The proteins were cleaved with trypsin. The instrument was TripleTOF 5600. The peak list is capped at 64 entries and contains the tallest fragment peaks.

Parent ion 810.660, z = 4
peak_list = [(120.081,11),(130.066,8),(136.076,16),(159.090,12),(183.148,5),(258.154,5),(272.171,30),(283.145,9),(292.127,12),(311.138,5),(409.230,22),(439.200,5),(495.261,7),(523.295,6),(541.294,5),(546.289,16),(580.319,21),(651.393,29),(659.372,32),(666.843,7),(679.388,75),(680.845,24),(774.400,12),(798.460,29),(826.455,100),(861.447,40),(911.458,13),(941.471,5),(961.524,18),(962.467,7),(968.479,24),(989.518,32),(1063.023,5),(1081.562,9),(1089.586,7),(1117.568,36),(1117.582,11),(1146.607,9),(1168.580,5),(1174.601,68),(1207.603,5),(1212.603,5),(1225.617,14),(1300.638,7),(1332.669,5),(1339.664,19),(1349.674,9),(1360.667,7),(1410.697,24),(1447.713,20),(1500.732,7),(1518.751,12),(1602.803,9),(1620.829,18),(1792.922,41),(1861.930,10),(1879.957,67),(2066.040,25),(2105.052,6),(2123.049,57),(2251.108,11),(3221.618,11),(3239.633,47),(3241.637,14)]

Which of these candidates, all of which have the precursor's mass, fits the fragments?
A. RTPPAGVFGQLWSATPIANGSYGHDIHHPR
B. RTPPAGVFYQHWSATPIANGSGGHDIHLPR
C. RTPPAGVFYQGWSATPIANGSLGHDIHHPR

Answer: C, RTPPAGVFYQGWSATPIANGSLGHDIHHPR. The counts of b and y ions that match are 14 for A, 13 for B and 35 for C.

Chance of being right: 99%
Interpreted peaks:
272.171  y2
409.230  y3
546.289  y4
659.372  y5
774.400  y6
911.458  y7
968.479  y8
1081.562  y9
541.294  y9^2
1168.580  y10
1225.617  y11
1339.664  y12
1410.697  y13
1620.829  y15
861.447  y16^2
1792.922  y17
1879.957  y18
2066.040  y19
2123.049  y20
2251.108  y21
1207.603  y22^2
962.467  y27^3
258.154  b2
523.295  b5
580.319  b6
679.388  b7
826.455  b8
989.518  b9
495.261  b9^2
1117.582  b10
1174.601  b11
1360.667  b12
680.845  b12^2
1447.713  b13
1518.751  b14
1602.803  y15-18
1861.930  y18-18
2105.052  y20-18
1500.732  b14-18
651.393  a7
798.460  a8
961.524  a9
1089.586  a10
1146.607  a11
3239.633  prec
283.145  int FY-28
292.127  int YQ
311.138  int FY
439.200  int FYQ
120.081  F immonium
136.076  Y immonium
159.090  W immonium